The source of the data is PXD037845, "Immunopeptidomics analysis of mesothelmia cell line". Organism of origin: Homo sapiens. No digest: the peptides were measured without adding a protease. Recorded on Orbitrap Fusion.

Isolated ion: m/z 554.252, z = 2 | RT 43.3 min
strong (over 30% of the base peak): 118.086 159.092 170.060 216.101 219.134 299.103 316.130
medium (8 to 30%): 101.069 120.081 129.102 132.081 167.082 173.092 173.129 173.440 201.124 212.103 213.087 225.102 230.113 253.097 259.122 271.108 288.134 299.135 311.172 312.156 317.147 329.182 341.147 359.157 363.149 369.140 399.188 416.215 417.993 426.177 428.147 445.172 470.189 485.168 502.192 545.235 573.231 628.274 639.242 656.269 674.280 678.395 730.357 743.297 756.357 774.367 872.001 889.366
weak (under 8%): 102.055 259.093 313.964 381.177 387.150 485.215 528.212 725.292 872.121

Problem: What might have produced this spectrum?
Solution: {"WEEGATSQTV": 0.99}

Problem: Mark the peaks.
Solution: 118.086 is y1; 219.134 is y2; 316.130 is b2; 445.172 is b3; 502.192 is b4; 573.231 is b5; 674.280 is b6; 889.366 is b8; 201.124 is y2-H2O; 329.182 is y3-H2O; 416.215 is y4-H2O; 774.367 is y8-H2O; 656.269 is b6-H2O; 743.297 is b7-H2O; 288.134 is a2; 545.235 is a5; 212.103 is internal GAT-H2O; 230.113 is internal GAT; 299.135 is internal TSQ-H2O; 317.147 is internal TSQ; 359.157 is internal EGAT; 387.150 is internal EEGA; 102.055 is imm E; 159.092 is imm W

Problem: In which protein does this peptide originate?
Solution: Leucine-rich repeat and WD repeat-containing protein 1 (LRWD1, Q9UFC0), residues 304 to 313.

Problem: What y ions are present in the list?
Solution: y1 and y2.